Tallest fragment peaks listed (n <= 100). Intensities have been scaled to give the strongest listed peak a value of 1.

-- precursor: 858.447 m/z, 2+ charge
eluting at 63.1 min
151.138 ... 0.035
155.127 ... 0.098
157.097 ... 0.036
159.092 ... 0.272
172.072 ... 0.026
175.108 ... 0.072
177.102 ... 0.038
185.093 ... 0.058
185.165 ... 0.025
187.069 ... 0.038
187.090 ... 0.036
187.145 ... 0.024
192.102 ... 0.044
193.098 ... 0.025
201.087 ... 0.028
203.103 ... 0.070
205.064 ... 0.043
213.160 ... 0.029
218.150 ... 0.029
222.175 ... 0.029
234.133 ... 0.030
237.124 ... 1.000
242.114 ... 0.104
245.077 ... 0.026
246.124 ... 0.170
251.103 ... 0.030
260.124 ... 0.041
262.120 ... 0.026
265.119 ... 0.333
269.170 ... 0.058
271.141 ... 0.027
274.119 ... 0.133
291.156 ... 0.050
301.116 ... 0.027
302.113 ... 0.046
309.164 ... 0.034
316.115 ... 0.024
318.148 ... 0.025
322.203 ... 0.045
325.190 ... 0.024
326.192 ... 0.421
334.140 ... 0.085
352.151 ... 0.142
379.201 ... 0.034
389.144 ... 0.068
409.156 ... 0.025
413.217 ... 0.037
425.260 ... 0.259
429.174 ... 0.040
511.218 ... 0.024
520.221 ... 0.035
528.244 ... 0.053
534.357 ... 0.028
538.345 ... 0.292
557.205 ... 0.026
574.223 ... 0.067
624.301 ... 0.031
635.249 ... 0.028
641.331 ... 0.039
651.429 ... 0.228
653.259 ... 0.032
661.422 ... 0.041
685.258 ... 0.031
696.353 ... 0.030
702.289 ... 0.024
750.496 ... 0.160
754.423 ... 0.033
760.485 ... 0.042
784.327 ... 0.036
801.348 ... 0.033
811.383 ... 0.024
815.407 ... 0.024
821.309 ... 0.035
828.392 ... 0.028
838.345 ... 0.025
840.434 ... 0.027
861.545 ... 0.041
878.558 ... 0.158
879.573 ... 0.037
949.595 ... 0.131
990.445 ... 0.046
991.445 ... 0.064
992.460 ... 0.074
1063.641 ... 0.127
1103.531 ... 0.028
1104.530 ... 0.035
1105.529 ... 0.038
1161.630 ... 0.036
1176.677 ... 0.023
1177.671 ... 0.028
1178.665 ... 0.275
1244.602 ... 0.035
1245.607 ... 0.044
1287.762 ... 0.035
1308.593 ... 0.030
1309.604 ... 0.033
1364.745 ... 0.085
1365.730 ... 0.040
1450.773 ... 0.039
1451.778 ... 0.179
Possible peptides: {"TYSWDNAQVILVGNK(+8.01)": "50%", "TYSWDNAQVLLVGNK(+8.01)": "50%"}
Observed mass: 1714.879 Da
What each peak is, taking the likeliest candidate: 155.127 (y1); 157.097 (internal-VG); 159.092 (imm W); 172.072 (internal-GN); 185.165 (internal-VI-CO); 213.160 (internal-VI); 237.124 (a2); 246.124 (internal-SW-CO); 251.103 (internal-YS); 265.119 (b2); 269.170 (y2); 271.141 (internal-VGN); 274.119 (internal-SW); 301.116 (internal-DNA); 302.113 (internal-WD); 309.164 (y3-NH3); 326.192 (y3); 334.140 (b3-H2O); 352.151 (b3); 389.144 (internal-SWD); 413.217 (internal-NAQV); 425.260 (y4); 429.174 (internal-DNAQ); 520.221 (b4-H2O); 538.345 (y5); 635.249 (b5-H2O); 651.429 (y6); 653.259 (b5); 750.496 (y7); 821.309 (b7-NH3); 838.345 (b7); 878.558 (y8); 949.595 (y9); 1063.641 (y10); 1161.630 (y11-NH3); 1178.665 (y11); 1364.745 (y12); 1451.778 (y13)

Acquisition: Species: Homo sapiens. Recorded for this sample: strain: HAP1; material: cells; dose: 5 µM; time: 4 hours; extract: diGly (ubiquitin remnant) peptide enrichment. The protease used was trypsin. For these measurements the instrument was Q Exactive Plus and fragmentation was done by HCD.